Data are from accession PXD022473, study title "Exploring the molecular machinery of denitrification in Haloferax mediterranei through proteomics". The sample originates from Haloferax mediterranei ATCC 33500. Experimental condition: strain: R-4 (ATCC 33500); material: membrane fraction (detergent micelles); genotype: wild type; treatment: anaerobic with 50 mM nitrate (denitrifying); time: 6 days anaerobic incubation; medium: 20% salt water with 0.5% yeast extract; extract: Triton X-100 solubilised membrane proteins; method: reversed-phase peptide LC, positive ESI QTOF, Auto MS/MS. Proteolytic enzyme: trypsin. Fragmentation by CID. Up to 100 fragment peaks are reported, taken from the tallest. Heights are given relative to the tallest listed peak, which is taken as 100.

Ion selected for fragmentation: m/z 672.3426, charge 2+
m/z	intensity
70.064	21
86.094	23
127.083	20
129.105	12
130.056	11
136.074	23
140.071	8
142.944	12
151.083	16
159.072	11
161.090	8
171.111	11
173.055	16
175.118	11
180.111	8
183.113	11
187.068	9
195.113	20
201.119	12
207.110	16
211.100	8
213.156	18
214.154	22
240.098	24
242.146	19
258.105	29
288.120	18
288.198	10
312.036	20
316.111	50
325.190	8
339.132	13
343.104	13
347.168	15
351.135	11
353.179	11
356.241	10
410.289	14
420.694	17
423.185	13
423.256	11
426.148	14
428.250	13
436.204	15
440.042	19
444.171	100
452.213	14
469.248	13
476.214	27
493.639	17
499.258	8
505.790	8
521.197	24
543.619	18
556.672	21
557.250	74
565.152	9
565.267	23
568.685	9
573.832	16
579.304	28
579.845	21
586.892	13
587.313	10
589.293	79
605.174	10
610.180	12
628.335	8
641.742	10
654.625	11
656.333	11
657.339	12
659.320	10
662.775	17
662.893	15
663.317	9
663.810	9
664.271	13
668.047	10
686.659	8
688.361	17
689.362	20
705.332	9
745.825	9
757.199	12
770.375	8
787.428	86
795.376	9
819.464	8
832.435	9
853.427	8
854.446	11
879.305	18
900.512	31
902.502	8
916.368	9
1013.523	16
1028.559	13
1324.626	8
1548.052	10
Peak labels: 175.118 [y1 +R], 347.168 [y3 +DG], 476.214 [y4 +E], 589.293 [y5 +L], 688.361 [y6 +V], 787.428 [y7 +V], 900.512 [y8 +I], 1028.559 [y9 +Q], 579.304 [y10^2 +E], 187.068 [b2 +DA], 316.111 [b3 +E], 444.171 [b4 +Q], 557.250 [b5 +I], 656.333 [b6 +V], 505.790 [y9-H2O^2], 288.120 [a3], 86.094 [imm L/I]
Ranking:
  DAEQIVVLEDGR (99%)
Modifications: none; Calculated mass: 1342.6729 Da; Explained intensity: 35%; Bond coverage: 9 of 11; Protein match: ABC transporter ATP-binding protein (mdlB, I3R1V2); Location: 583-594; Taxon: Haloferax mediterranei; Neutral mass: 1342.671 Da